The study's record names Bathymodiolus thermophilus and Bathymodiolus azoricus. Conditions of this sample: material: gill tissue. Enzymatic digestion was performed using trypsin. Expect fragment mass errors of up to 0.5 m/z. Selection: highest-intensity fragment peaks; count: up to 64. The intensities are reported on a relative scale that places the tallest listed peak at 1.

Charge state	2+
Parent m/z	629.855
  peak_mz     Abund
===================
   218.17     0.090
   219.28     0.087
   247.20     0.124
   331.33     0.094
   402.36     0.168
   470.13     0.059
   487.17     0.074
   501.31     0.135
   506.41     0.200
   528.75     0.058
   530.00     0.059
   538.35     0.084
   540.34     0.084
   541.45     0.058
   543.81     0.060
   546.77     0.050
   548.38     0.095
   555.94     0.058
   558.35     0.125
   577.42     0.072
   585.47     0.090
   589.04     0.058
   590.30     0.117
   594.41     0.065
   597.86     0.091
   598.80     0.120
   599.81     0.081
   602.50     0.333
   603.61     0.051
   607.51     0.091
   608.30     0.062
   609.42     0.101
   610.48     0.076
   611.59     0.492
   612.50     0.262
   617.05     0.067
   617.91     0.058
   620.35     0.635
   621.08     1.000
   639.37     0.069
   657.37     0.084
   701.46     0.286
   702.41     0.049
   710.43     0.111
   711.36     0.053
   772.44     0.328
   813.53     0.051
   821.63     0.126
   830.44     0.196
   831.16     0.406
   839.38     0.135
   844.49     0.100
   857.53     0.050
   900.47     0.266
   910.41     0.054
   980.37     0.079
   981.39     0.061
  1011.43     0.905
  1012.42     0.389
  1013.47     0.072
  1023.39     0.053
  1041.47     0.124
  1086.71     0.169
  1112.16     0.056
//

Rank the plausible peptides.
{"ATGEQAVTVAIAK": "99%"}

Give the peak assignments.
218.17: y2
331.33: y3
402.36: y4
470.13: b5-NH3
487.17: b5
501.31: y5
506.41: y10-H2O^2
540.34: b6-H2O
543.81: y11^2
558.35: b6
585.47: y12-H2O^2 or y6-NH3
594.41: y12^2
602.50: y6
603.61: y6 iso1
621.08: p-H2O^2
639.37: b7-H2O
657.37: b7
701.46: y7
702.41: y7 iso1
772.44: y8
839.38: b9-H2O
857.53: b9
900.47: y9
910.41: b10-H2O
1041.47: b11
1086.71: y11